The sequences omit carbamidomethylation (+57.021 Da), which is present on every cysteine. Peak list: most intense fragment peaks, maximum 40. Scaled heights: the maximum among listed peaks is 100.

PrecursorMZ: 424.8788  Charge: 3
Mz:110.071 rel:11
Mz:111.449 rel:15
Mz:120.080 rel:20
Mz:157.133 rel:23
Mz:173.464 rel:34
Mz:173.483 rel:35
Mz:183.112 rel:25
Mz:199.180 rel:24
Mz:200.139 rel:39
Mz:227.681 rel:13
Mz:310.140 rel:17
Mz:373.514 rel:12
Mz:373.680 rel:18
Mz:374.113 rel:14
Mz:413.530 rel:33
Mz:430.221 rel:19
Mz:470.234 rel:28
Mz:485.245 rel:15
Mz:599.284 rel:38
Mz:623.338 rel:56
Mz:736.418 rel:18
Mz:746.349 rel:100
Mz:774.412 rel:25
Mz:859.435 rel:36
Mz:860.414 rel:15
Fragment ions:
ion	m/z
y4	470.234
y5	599.284
y6	746.349
y6^2	373.680
y7	859.435
y7^2	430.221
a2	200.139
immonium H	110.071
immonium F	120.080
Rank 1: NLDALFEHGEK
Assignment confidence: 85%
Also possible: none of these (15%)
Mods: none; Calculated monoisotopic mass: 1271.6146 Da; Matched intensity: 45%; Bonds covered: 4 of 10; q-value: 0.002; Species: Schizosaccharomyces japonicus; Precursor neutral mass: 1271.615 Da; Cleavage: one end was not made by the enzyme; Order not fixed by the main ion series: N1-A4, H8-K11

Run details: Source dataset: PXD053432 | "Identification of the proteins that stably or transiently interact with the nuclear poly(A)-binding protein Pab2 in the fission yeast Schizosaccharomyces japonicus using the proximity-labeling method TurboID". Taxonomy: Schizosaccharomyces japonicus. Sample details: material: vegetative cells; genotype: Pab2-TurboID fusion; treatment: bait: Pab2-TurboID proximity labeling; extract: streptavidin enrichment of biotinylated proteins. Protease for the digest: trypsin. Acquisition details: instrument Orbitrap Fusion, fragmentation HCD.